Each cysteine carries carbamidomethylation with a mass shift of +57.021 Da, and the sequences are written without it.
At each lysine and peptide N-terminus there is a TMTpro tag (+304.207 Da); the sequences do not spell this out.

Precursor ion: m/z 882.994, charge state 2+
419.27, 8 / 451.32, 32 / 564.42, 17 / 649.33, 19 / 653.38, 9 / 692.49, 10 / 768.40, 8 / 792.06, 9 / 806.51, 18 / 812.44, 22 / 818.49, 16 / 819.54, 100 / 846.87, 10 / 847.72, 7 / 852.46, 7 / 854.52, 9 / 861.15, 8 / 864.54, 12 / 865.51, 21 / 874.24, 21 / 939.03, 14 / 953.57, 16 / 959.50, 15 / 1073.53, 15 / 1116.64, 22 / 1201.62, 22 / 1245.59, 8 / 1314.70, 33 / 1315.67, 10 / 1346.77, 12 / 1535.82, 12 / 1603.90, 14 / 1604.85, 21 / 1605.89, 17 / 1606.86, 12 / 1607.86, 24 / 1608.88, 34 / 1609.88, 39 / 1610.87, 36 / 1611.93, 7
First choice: NTEYFNQLK, very strong, 99%
Mods: only the fixed ones
Chemical formula: C68[13C]14H127N15[15N]4O23
Intensity explained: 40%
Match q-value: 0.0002
Protein's organism: Homo sapiens
Observed mass: 1763.973 Da
Order not shown by the fragments: none
Explained peaks: b1 (419.27); y1 (451.32); y2 (564.42); b3 (649.33); y3 (692.49); y4 (806.51); b4 (812.44); precursor-H2O²⁺ (874.24); y5 (953.57); b5 (959.50); b6 (1073.53); y6 (1116.64); b7 (1201.62); y7 (1245.59); b8 (1314.70); b8 iso1 (1315.67); y8 (1346.77)

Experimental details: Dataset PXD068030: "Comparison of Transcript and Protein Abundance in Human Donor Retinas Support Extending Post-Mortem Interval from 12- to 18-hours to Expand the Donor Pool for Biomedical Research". Taxonomy: Homo sapiens. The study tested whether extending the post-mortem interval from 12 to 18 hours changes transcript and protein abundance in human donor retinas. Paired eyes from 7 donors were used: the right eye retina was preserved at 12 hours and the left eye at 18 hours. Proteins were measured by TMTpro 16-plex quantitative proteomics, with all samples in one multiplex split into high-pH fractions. Proteolysis was carried out with trypsin. Instrument used: Orbitrap Eclipse. Fragmentation used: CID. Low-resolution MS/MS; allow 0.5 m/z on fragment masses.